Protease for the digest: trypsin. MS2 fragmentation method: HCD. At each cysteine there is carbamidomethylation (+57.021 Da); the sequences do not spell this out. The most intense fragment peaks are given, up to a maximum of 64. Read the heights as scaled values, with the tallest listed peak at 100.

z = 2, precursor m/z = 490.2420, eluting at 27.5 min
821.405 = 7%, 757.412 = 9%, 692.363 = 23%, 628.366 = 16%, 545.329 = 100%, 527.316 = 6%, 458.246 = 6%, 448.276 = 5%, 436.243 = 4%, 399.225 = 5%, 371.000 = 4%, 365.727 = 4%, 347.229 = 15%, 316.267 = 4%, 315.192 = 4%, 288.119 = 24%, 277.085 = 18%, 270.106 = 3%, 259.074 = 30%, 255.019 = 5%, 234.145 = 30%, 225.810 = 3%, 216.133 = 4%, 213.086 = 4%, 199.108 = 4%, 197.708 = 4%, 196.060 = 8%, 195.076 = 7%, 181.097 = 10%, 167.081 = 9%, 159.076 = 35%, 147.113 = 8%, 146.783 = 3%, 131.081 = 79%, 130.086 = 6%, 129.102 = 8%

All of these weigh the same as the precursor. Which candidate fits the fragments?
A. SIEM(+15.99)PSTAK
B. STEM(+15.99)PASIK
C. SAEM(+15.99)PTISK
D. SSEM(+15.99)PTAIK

SAEM(+15.99)PTISK, candidate C.

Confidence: firm, 99%
What each peak is:
  129.102 y1-H2O+
  130.086 y1-NH3+
  131.081 a2+
  147.113 y1+
  159.076 b2+
  181.097 int. PT-H2O
  199.108 int. PT
  216.133 y2-H2O+
  234.145 y2+
  259.074 int. EM(+15.99)-H2O
  270.106 b3-H2O+
  277.085 int. EM(+15.99)
  288.119 b3+
  347.229 y3+
  399.225 int. PTIS
  448.276 y4+
  527.316 y5-H2O+
  545.329 y5+
  628.366 y6-CH4SO+
  692.363 y6+
  757.412 y7-CH4SO+
  821.405 y7+